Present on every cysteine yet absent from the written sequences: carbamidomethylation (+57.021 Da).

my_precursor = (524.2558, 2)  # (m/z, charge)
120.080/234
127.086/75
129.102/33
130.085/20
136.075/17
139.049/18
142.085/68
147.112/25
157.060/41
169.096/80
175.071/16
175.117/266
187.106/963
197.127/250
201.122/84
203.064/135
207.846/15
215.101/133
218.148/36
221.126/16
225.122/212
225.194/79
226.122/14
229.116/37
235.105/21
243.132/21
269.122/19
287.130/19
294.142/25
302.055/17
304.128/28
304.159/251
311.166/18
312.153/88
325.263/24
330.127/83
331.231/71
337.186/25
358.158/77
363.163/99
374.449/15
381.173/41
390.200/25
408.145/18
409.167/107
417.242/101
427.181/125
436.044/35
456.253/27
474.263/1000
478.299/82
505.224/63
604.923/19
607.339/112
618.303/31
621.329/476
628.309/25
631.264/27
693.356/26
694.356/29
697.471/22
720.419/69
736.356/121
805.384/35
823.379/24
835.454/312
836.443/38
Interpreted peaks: 474.263 -> y4, 621.329 -> y5, 175.117 -> y1, 304.159 -> y2, 197.127 -> a2, 120.080 -> Imm-F, 225.122 -> b2, 203.064 -> SD internal, 427.181 -> b4, 736.356 -> y6, 409.167 -> b4-18, 417.242 -> y3, 312.153 -> b3, 201.122 -> LS internal, 805.384 -> y7-18, 631.264 -> b6, 456.253 -> y4-18, 294.142 -> b3-18, 243.132 -> LE internal, 287.130 -> y2-17, 311.166 -> y5^2, 175.071 -> SD-28 internal
Sequence: (-17.03)-QLSDFGLER
Assignment confidence: 99%
Other contenders: n/a
Formula: C46H70N12O16 | Theoretical neutral mass: 1046.5033 Da | Species: Homo sapiens

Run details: Source species: Homo sapiens. Fragmentation mode: HCD.